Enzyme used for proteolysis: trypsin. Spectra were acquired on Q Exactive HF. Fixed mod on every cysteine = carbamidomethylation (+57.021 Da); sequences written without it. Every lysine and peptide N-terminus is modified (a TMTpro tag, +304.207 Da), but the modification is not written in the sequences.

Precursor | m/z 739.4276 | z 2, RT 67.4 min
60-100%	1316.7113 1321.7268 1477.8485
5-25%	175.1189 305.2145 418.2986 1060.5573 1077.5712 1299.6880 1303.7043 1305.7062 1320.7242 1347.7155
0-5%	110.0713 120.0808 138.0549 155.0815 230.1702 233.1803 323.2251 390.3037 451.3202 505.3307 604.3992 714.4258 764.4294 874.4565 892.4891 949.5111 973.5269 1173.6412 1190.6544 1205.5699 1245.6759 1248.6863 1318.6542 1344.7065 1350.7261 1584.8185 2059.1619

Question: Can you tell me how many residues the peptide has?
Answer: It contains 10 residues.

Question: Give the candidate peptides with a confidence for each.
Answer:
  ISVCQGQILR - very high

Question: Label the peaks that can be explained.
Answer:
m/z 175.1189: y1
m/z 714.4258: y6
m/z 874.4565: y7
m/z 973.5269: y8
m/z 1060.5573: y9
m/z 418.2986: b1
m/z 505.3307: b2
m/z 604.3992: b3
m/z 764.4294: b4
m/z 892.4891: b5
m/z 949.5111: b6
m/z 1077.5712: b7
m/z 1190.6544: b8
m/z 390.3037: a1
m/z 1477.8485: p
m/z 305.2145: whole tag

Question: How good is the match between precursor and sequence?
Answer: The theoretical m/z is 739.4276, which gives an error of -0.1 ppm.

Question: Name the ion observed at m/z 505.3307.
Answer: At m/z 505.3307 the ion is b2, which denotes the first 2 residues (IS), charge 1+.

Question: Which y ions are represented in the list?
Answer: y1, y6, y7, y8 and y9.